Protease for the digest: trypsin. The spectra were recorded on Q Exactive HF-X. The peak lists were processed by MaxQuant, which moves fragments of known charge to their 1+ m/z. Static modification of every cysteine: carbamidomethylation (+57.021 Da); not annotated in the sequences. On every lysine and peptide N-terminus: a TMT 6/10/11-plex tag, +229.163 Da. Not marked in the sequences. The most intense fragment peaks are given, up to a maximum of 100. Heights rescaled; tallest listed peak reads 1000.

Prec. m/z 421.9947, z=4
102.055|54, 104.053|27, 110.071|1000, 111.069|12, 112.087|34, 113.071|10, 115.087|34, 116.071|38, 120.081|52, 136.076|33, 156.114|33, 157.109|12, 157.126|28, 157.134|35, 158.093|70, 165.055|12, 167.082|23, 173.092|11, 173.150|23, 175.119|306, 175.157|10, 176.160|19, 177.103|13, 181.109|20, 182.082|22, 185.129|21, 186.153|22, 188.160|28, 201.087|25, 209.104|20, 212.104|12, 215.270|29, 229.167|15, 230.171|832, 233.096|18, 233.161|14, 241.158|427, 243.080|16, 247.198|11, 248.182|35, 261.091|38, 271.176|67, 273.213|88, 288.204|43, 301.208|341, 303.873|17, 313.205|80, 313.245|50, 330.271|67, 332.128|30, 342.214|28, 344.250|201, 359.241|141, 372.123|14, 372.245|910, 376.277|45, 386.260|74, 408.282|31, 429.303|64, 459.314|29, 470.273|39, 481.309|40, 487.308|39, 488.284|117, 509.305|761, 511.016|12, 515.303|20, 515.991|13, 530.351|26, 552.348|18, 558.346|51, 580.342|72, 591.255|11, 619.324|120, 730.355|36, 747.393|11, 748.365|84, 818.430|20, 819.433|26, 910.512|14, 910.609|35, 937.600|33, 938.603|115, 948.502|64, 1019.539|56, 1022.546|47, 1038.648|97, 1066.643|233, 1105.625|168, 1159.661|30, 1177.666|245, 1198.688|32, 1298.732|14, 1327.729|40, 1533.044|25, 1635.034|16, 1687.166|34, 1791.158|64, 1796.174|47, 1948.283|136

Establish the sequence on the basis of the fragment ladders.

The precursor is at m/z 421.9947, its charge is 4+, and its neutral mass is 1683.950 Da.

y ions: C-terminus first, starting mass water plus a proton (19.018):
y1 175.119: +156.101 = R
y2 288.204: +113.085 = L/I
y3 359.241: +71.037 = A
y4 488.284: +129.043 = E
y5 619.324: +131.040 = M
y6 748.365: +129.041 = E
y7 1105.625: +357.260 = K(+229.16)
MH+ minus the last y ion: 579.33 = an unread stretch

Beginning at a proton (1.007), read the b ions from the N-terminus:
b1 301.208: +300.201 = A with the terminal +229.16
b2 372.245: +71.037 = A
b3 509.305: +137.060 = H
b4 580.342: +71.037 = A
b5 937.600: +357.258 = K(+229.16)
b6 1066.643: +129.043 = E

This spectrum was matched to AAHAKEMEALR, which has a computed mass of 1683.950 Da. Telling L from I takes more than these masses.

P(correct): 99%
Fragment annotation:
  175.12 y1
  288.20 y2
  359.24 y3
  488.28 y4
  619.32 y5
  748.37 y6
  1105.63 y7
  301.21 b1
  372.25 b2
  509.31 b3
  580.34 b4
  937.60 b5
  313.21 b5 3+
  1066.64 b6
  157.11 y1-H2O
  158.09 y1-NH3
  271.18 y2-NH3
  342.21 y3-NH3
  470.27 y4-H2O
  730.36 y6-H2O
  273.21 a1
  344.25 a2
  481.31 a3
  552.35 a4
  1038.65 a6
  157.13 int. AL-CO
  173.09 int. EA-CO
  181.11 int. AH-CO
  185.13 int. AL
  201.09 int. EA
  209.10 int. AH
  233.10 int. EM-CO
  243.08 int. EM-H2O
  261.09 int. EM
  332.13 int. MEA
  429.30 int. AK
  459.31 int. KE-CO
  487.31 int. KE
  558.35 int. AKE
  747.39 int. KEME
  102.06 immonium E
  104.05 immonium M
  110.07 immonium H
  112.09 immonium R-NH3
  230.17 intact tag